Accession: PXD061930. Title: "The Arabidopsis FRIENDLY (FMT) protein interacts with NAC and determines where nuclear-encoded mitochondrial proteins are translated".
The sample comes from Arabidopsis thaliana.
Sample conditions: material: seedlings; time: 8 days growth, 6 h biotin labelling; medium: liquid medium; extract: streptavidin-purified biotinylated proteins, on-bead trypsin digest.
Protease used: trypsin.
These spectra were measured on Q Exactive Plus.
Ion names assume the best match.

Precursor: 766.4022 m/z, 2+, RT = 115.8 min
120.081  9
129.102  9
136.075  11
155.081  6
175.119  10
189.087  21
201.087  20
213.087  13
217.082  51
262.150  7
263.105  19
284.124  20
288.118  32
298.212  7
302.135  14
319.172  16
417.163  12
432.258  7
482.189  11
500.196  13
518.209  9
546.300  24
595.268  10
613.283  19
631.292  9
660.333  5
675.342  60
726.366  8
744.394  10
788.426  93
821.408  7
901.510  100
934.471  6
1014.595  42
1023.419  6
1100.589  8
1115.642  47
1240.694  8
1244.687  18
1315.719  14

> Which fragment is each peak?
901.510: y8; 788.426: y7; 675.342: y6; 217.082: b2; 1115.642: y10; 1014.595: y9; 288.118: b3; 546.300: y5; 189.087: a2; 284.124: int. AET-H2O; 201.087: int. EA; 613.283: b6-H2O; 1244.687: y11; 319.172: y3; 1315.719: y12; 302.135: int. AET; 500.196: b5-H2O; 417.163: b4; 175.119: y1; 631.292: b6; 518.209: b5; 726.366: b7-H2O; 262.150: y2; 432.258: y4

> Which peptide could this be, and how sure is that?
- SEAETLLIENLGSR 99%

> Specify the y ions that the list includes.
y1, y2, y3, y4, y5, y6, y7, y8, y9, y10, y11 and y12.